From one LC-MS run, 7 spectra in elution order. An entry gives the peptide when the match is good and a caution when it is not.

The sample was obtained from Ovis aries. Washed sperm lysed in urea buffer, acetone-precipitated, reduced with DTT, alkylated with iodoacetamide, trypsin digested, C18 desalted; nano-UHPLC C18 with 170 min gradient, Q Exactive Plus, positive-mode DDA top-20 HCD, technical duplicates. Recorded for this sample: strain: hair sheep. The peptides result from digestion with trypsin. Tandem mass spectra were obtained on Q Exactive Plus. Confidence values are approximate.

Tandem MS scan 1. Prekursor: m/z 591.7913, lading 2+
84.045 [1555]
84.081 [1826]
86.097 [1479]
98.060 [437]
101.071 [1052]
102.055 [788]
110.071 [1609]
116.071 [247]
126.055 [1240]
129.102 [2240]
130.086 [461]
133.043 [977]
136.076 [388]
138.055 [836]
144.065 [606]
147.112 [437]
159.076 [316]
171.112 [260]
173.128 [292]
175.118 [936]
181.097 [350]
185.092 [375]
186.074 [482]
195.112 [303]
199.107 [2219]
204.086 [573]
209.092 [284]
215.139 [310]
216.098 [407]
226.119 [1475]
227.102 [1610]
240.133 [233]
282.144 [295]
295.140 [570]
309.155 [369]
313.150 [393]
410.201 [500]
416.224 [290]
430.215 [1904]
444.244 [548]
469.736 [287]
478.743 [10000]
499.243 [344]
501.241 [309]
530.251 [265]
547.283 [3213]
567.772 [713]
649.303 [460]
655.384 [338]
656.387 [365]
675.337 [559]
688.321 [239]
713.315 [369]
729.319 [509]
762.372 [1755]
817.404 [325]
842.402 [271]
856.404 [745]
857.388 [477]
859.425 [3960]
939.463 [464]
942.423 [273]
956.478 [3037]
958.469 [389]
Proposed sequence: PTQPADEPAEK
Chance of being right: 75%
Lower-ranked matches: anything else [25%]
Neutral mass: 1181.568 Da
Labelled peaks:
y1	147.112
y4	444.244
y8	856.404
b2	199.107
y1-H2O	129.102
y1-NH3	130.086
b2-H2O	181.097
b3-H2O	309.155
a2	171.112
imm(E-H2O)	84.045
imm(K-NH3)	84.081
imm(Q)	101.071
imm(E)	102.055

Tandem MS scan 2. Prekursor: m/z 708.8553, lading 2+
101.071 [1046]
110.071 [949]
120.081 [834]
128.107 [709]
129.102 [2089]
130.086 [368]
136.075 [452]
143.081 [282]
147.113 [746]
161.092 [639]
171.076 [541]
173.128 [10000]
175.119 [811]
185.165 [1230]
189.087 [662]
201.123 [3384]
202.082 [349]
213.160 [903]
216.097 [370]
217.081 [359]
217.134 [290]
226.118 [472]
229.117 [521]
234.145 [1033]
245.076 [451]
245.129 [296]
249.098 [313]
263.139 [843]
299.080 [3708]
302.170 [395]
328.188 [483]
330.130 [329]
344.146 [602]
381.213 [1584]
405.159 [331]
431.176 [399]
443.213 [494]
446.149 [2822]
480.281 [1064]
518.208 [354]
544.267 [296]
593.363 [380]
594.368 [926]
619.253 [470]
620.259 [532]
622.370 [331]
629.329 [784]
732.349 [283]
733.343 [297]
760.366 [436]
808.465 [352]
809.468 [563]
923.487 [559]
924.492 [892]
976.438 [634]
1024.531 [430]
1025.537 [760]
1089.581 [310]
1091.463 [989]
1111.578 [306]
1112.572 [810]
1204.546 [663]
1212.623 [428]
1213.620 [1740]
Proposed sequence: VIIDSEMPLT[Formyl]DR
Chance of being right: 35%
Lower-ranked matches: anything else [65%]
Neutral mass: 1415.696 Da
Labelled peaks:
y1	175.119
y5	629.329
y6	760.366
y8	976.438
y9	1091.463
y10	1204.546
b2	213.160
a2	185.165

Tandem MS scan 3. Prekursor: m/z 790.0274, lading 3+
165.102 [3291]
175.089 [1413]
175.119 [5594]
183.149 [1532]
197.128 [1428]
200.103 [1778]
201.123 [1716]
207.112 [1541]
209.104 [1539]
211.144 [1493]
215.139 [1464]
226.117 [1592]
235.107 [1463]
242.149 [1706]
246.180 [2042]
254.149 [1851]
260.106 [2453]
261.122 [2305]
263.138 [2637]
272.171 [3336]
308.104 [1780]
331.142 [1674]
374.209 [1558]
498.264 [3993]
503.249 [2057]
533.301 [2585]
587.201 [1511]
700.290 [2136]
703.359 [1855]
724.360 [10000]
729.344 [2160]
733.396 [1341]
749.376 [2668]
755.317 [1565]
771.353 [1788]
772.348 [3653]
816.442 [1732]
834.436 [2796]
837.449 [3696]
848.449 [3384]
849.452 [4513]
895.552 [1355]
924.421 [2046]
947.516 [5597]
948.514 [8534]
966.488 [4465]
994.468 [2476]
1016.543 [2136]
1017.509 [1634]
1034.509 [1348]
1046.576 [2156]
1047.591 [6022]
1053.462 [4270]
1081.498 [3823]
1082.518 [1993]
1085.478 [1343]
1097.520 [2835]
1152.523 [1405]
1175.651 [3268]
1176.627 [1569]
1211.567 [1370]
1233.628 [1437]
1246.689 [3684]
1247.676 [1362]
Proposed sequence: FC[Carbamidomethyl]DKPYLEYASC[Carbamidomethyl]TNT[Formyl]MIVK
Chance of being right: 30%
Lower-ranked matches: anything else [70%]
Neutral mass: 2367.060 Da
Labelled peaks:
y2	246.180
y6	733.396
y7	834.436
y8	994.468
y9	1081.498
y10	1152.523
b2	308.104
b7	924.421
b8	1053.462

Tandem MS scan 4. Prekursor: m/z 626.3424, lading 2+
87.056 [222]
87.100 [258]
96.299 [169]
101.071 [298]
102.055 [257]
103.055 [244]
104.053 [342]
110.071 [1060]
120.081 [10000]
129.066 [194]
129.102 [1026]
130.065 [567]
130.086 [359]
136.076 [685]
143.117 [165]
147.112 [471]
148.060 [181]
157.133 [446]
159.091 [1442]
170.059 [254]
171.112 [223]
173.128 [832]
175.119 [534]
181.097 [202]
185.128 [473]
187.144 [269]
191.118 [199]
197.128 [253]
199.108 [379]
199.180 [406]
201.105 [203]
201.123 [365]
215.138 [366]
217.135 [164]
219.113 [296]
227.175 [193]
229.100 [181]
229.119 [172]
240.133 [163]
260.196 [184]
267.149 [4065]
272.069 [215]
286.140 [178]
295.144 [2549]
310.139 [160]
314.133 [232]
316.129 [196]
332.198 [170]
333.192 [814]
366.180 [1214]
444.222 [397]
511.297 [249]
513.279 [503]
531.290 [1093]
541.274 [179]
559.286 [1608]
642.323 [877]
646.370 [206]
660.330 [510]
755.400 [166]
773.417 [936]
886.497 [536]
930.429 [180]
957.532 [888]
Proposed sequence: FFALLTPT[Formyl]WK
Chance of being right: 80%
Lower-ranked matches: FFALLT[Formyl]PTWK [10%]
Too few site-determining ions to place the modification firmly.
Neutral mass: 1250.670 Da
Labelled peaks for the leading candidate:
y1	147.112
y2	333.192
y4	559.286
y5	660.330
y6	773.417
y7	886.497
y8	957.532
b2	295.144
b3	366.180
y1-H2O	129.102
y1-NH3	130.086
y3-H2O	444.222
y4-H2O	541.274
y5-H2O	642.323
y6-H2O	755.400
a2	267.149
int AL-CO	157.133
int TP-CO	171.112
int TP-H2O	181.097
int AL	185.128
int LT-CO	187.144
int FA-CO	191.118
int LT-H2O	197.128
int TP	199.108
int LL-CO	199.180
int LT	215.138
int FA	219.113
int LL	227.175
int T[Formyl]W	316.129
int FAL	332.198
imm(F)	120.081
imm(W)	159.091

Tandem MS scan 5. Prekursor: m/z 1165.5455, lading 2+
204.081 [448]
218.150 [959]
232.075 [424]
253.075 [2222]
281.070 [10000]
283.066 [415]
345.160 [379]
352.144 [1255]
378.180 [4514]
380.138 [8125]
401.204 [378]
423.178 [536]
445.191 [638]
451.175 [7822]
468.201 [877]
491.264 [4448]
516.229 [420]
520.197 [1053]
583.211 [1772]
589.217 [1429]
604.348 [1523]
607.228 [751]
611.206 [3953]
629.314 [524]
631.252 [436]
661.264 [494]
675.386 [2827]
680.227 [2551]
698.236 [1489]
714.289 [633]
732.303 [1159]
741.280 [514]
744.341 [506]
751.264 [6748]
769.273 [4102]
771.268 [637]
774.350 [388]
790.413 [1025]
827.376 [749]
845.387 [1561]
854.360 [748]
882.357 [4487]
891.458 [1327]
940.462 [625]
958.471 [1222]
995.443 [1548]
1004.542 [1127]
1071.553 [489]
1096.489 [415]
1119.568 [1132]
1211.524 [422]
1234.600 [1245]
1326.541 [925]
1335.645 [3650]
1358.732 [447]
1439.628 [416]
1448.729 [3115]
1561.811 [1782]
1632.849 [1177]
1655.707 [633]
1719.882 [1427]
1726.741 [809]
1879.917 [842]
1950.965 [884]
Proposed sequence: C[Pyro-carbamidomethyl]HVAC[Carbamidomethyl]SALLTDDLTDAIIC[Carbamidomethyl]AK
Chance of being right: 75%
Lower-ranked matches: anything else [25%]
Neutral mass: 2329.076 Da
Labelled peaks:
y2	218.150
y3	378.180
y4	491.264
y5	604.348
y6	675.386
y7	790.413
y8	891.458
y9	1004.542
y10	1119.568
y11	1234.600
y12	1335.645
y13	1448.729
y14	1561.811
y15	1632.849
y16	1719.882
y17	1879.917
y17²⁺	940.462
y18	1950.965
b2	281.070
b3	380.138
b4	451.175
b5	611.206
b6	698.236
b7	769.273
b8	882.357
b9	995.443
b10	1096.489
b11	1211.524
b12	1326.541
b13	1439.628
b15	1655.707
b16	1726.741
b6-H2O	680.227
b7-H2O	751.264
a2	253.075
a3	352.144
a4	423.178
a5	583.211
a7	741.280
a8	854.360
int AC[Carbamidomethyl]-CO	204.081
int AC[Carbamidomethyl]	232.075
int IC[Carbamidomethyl]A	345.160
int LTDA	401.204
int LTDD	445.191
int HVAC[Carbamidomethyl]	468.201

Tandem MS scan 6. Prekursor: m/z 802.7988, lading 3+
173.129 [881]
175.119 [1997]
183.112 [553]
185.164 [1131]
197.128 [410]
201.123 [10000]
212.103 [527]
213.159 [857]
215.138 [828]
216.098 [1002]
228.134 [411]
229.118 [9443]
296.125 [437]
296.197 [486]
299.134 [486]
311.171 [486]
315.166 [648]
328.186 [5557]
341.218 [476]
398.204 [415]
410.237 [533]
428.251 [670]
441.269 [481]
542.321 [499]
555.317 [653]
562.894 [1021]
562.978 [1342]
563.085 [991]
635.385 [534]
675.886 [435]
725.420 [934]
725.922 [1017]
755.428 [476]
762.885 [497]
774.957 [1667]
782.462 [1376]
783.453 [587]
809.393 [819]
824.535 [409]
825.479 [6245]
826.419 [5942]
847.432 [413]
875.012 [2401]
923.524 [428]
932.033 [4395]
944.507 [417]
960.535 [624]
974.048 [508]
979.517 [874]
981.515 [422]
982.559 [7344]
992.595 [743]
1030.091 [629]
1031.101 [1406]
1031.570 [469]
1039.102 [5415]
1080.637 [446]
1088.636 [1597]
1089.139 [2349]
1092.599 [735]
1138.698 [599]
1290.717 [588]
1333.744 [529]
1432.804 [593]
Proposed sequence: VEVVSHRATLLAPGTSRGTLALR at M+2
Chance of being right: 60%
Lower-ranked matches: anything else [40%]
Neutral mass: 2405.375 Da (M+2 peak)
Labelled peaks:
y1	175.119
y20²⁺	1039.102
y21²⁺	1088.636
b2	229.118
b3	328.186
y20-H2O²⁺	1030.091
a2	201.123
y21²⁺ 13C	1089.139

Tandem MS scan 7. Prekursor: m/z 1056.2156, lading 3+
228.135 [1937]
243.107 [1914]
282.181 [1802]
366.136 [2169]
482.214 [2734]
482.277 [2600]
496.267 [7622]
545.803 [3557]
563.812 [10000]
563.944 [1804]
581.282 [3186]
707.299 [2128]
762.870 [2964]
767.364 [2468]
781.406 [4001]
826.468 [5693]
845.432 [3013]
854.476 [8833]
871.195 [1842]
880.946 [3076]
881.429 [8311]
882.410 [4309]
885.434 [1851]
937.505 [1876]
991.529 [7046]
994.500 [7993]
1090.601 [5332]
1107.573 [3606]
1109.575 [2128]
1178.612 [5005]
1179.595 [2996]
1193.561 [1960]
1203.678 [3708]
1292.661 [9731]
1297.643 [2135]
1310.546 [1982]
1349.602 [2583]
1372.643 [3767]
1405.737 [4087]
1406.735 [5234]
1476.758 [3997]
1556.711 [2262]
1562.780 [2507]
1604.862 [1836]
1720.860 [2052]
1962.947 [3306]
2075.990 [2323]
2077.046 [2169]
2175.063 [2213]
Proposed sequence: LLRDENLHVLNEDQALNALINWVC[Carbamidomethyl]FR at M+1
Chance of being right: 99%
Lower-ranked matches: none in contention
Formula: C140H221N41O41S | Backbone bonds with an ion: 14 of 25 | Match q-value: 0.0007 | Source protein: Calicin (JEQ12_009030, A0A6P7DQ58) | Species: Ovis aries | Neutral mass: 3165.625 Da (M+1 peak)
Labelled peaks:
y3	482.214
y4	581.282
y5	767.364
y7	994.500
y8	1107.573
y9	1178.612
y10	1292.661
y11	1405.737
y12	1476.758
y13	1604.862
y16	1962.947
y18	2175.063
b7	854.476
b8	991.529
b8²⁺	496.267
b9	1090.601
b9²⁺	545.803
b10	1203.678
b13²⁺	781.406
b14²⁺	845.432
b15²⁺	880.946
b16²⁺	937.505
int NL	228.135
y11 13C	1406.735